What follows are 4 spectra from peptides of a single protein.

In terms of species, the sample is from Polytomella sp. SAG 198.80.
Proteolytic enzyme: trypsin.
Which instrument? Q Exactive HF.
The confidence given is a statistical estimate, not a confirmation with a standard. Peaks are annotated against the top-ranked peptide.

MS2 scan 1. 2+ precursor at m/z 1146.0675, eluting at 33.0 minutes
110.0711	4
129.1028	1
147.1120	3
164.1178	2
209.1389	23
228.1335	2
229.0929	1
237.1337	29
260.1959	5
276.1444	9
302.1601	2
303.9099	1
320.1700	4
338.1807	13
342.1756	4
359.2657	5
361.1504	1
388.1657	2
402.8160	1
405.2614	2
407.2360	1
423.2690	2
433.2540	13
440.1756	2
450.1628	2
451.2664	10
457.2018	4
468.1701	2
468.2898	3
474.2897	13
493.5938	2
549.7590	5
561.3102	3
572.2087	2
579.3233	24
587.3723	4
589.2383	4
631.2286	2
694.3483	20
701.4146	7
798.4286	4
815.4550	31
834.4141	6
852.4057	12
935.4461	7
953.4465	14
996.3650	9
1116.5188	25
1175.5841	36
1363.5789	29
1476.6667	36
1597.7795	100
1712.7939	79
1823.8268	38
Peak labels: y1 at 147.1120; y2 at 260.1959; y3 at 359.2657; y4 at 474.2897; y5 at 587.3723; y6 at 701.4146; y7 at 815.4550; y14 at 1597.7795; y15 at 1712.7939; b2 at 237.1337; b3 at 338.1807; b4 at 451.2664; b5 at 579.3233; b6 at 694.3483; b8 at 852.4057; b10 at 1116.5188; b12 at 1363.5789; b13 at 1476.6667; y1-H2O at 129.1028; y7-NH3 at 798.4286; y16-NH3 at 1823.8268; b3-H2O at 320.1700; b4-H2O at 433.2540; b5-H2O at 561.3102; b8-H2O at 834.4141; b9-H2O at 935.4461; b10-H2O++ at 549.7590; a2 at 209.1389; a4 at 423.2690; int IN at 228.1335; int NN at 229.0929; int INN at 342.1756; int SC[Carbamidomethyl]I at 361.1504; int C[Carbamidomethyl]IN at 388.1657; int NNID at 457.2018; H immonium at 110.0711
First choice: HVTIQN[Deamidated]GTTYSC[Carbamidomethyl]INNIDVLK
Confidence: 99%

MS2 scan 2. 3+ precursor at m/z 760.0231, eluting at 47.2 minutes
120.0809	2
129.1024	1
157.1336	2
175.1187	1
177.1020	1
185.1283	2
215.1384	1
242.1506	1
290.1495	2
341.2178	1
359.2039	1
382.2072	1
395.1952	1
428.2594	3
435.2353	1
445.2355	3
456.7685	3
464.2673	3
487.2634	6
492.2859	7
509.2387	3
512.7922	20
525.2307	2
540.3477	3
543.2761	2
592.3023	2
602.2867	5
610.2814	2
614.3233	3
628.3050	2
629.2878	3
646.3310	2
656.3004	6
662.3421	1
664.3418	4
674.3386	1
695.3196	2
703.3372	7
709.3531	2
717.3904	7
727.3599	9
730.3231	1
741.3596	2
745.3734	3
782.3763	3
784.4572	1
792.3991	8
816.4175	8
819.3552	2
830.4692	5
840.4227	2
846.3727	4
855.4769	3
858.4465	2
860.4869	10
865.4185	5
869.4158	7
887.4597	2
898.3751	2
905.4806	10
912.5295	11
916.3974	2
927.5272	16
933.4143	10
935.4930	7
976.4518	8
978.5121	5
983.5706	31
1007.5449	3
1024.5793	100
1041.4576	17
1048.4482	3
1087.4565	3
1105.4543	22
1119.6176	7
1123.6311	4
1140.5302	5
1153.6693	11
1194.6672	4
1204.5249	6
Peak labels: y3 at 395.1952; y4 at 509.2387; y5 at 656.3004; y6 at 846.3727; y7 at 933.4143; y8 at 1048.4482; y9 at 1105.4543; y10 at 1204.5249; b2 at 185.1283; b8 at 745.3734; b9 at 858.4465; y1-H2O at 129.1024; y6-CH4SO at 782.3763; y7-CH4SO at 869.4158; y7-NH3 at 916.3974; y9-CH4SO at 1041.4576; y9-H2O at 1087.4565; y10-CH4SO at 1140.5302; b8-H2O at 727.3599; a2 at 157.1336; F immonium at 120.0809
First choice: ALTADSSVISEVGDSW[Trp->Kynurenin]FNTM[Oxidation]K
Confidence: 90%

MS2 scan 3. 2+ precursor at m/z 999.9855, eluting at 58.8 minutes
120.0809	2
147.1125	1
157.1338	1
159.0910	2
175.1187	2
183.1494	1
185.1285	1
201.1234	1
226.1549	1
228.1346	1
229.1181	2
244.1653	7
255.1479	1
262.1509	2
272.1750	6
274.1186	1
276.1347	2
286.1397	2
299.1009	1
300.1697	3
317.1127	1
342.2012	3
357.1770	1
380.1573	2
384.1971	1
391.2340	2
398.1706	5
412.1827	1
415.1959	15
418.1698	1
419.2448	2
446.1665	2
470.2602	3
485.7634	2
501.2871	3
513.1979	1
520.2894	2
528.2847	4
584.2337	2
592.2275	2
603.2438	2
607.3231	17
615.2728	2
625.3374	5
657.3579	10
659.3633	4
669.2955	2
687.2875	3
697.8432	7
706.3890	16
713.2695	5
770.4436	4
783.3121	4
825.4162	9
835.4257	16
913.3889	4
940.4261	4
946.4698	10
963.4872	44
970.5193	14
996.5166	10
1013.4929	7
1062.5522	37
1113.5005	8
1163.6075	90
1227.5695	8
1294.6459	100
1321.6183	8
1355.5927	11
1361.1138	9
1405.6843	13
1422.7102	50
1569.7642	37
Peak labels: y1 at 175.1187; y3 at 419.2448; y4 at 520.2894; y5 at 607.3231; y6 at 706.3890; y7 at 835.4257; y8 at 963.4872; y9 at 1062.5522; y10 at 1163.6075; y11 at 1294.6459; y12 at 1422.7102; y13 at 1569.7642; b3 at 286.1397; y8-NH3 at 946.4698; y12-NH3 at 1405.6843; b5-H2O at 412.1827; int TV at 201.1234; int VQ at 228.1346; int EV at 229.1181; int FQ at 276.1347; int VQE at 357.1770; F immonium at 120.0809
First choice: IGDGSFQMTVQEVSTMLR
Confidence: 99%

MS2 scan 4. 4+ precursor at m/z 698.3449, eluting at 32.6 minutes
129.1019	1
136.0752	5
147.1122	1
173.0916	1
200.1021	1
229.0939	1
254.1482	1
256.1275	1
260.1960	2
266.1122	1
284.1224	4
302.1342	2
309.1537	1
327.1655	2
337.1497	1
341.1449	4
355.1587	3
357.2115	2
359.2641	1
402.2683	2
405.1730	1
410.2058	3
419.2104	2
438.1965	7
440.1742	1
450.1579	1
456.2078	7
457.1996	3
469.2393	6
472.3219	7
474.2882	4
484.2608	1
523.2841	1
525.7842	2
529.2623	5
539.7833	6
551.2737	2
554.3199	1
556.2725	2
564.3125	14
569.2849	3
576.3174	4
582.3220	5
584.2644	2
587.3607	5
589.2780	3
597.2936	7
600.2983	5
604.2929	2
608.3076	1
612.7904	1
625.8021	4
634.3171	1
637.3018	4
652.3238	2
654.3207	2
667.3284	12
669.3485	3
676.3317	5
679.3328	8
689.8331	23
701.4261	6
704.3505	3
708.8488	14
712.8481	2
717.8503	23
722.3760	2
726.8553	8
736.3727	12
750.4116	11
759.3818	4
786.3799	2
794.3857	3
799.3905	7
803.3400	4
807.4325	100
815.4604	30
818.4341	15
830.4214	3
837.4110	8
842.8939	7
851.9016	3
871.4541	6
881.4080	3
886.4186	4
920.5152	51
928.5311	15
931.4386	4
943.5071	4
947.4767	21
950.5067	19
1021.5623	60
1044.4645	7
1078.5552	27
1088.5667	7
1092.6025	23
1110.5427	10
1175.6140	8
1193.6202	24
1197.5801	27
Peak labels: y1 at 147.1122; y2 at 260.1960; y3 at 359.2641; y4 at 474.2882; y6 at 701.4261; y7 at 815.4604; y8 at 928.5311; y9 at 1088.5667; y10 at 1175.6140; y14++ at 799.3905; b5 at 637.3018; b6 at 736.3727; b7 at 837.4110; b7++ at 419.2104; b8 at 950.5067; b9 at 1078.5552; b9++ at 539.7833; b10++ at 597.2936; b11++ at 625.8021; b12++ at 676.3317; b13++ at 726.8553; b15++ at 851.9016; y1-H2O at 129.1019; b7-H2O++ at 410.2058; b12-H2O++ at 667.3284; b13-H2O++ at 717.8503; b15-H2O++ at 842.8939; int NNID at 457.1996; Y immonium at 136.0752
First choice: IDDRHVTIQN[Deamidated]GTTYSC[Carbamidomethyl]INNIDVLK
Confidence: 99%

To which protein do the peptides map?
pyruvate decarboxylase (PPAR00522_LOCUS19080, A0A7S0VED7, Polytomella parva).

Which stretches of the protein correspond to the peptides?
IDDRHVTIQNGTTYSCINNIDVLK (311-334), HVTIQNGTTYSCINNIDVLK (315-334), ALTADSSVISEVGDSWFNTMK (381-401), IGDGSFQMTVQEVSTMLR (446-463).

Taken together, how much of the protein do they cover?
The peptides cover 63 of the 570 residues, i.e. 11%.